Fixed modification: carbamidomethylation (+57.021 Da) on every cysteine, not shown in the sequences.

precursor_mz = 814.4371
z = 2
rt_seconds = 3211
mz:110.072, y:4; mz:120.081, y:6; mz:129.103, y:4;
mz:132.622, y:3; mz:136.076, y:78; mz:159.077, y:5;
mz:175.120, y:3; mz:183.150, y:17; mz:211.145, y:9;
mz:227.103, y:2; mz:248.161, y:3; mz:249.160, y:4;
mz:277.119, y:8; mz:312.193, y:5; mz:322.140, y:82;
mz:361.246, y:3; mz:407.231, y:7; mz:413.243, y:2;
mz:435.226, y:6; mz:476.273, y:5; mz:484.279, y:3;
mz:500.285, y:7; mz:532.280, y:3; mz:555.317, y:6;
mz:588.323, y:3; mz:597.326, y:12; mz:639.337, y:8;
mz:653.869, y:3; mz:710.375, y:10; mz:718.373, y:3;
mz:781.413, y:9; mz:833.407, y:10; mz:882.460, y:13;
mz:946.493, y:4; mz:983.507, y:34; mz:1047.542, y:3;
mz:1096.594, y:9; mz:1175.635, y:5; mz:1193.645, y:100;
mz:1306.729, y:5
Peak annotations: y2 +TK = 248.161, y3 +L = 361.246, y4 +D = 476.273, y5 +Y = 639.337, y6 +A = 710.375, y7 +A = 781.413, y8 +T = 882.460, y9 +T = 983.507, y10 +I = 1096.594, y11 +P = 1193.645, y11 2+ = 597.326, y12 +L = 1306.729, y12 2+ = 653.869, b2 +TG = 159.077, b3 +Y = 322.140, b4 +L = 435.226, b5 +P = 532.280, y1-H2O = 129.103, y11-H2O = 1175.635, y11-H2O 2+ = 588.323, a4 = 407.231, LP-CO internal = 183.150, LP internal = 211.145, PIT internal = 312.193, PITT internal = 413.243, PITTA internal = 484.279, PITTAA internal = 555.317, imm Y = 136.076
Call: TGYLPITTAAYDLTK
Certainty: secure, 99%
PTMs: none
Formula: C75H118N16O24
Cleavages seen: 12 of 14
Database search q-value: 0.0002
Residues the ladder does not order: T1-G2, T14-K15

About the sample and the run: Proteins were digested with trypsin. The measurements used Orbitrap Fusion Lumos as the mass spectrometer and HCD for fragmentation.